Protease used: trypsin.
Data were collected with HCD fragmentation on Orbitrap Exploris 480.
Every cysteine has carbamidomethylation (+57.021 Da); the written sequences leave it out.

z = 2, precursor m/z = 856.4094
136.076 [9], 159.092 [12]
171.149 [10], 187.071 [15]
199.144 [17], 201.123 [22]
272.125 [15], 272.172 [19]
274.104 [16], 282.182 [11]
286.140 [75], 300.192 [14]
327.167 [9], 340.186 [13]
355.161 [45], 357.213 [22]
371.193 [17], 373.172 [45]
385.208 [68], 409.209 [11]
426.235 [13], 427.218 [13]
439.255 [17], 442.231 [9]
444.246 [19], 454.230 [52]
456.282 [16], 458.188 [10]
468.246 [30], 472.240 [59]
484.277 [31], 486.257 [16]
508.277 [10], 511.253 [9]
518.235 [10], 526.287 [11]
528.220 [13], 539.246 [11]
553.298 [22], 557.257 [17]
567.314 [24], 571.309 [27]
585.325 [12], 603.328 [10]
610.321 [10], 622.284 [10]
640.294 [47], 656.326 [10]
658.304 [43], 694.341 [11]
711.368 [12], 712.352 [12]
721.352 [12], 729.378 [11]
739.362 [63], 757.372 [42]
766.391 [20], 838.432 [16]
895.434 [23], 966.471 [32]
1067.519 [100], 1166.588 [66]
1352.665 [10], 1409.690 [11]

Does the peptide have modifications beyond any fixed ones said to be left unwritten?
No, there is none to report.

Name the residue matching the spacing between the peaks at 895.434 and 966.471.
The gap equals 71.037 and corresponds to alanine (A), which has a residue mass of 71.037.

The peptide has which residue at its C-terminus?
Arginine (R).

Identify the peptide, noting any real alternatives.
GTGSGWVTAEYSMLPR
ID confidence: almost certain, 99%

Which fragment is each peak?
| m/z | ion |
|---|---|
| 1067.519 | y9+ |
| 1166.588 | y10+ |
| 966.471 | y8+ |
| 895.434 | y7+ |
| 766.391 | y6+ |
| 272.172 | y2+ |
| 528.220 | b6-H2O+ |
| 159.092 | imm W |
| 1409.690 | y12+ |
| 1352.665 | y11+ |
| 603.328 | y5+ |
| 136.076 | imm Y |

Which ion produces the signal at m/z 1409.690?
That peak, m/z 1409.690, is y12+: the last 12 residues (GWVTAEYSMLPR), charge 1+.

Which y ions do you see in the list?
y2, y5, y6, y7, y8, y9, y10, y11 and y12.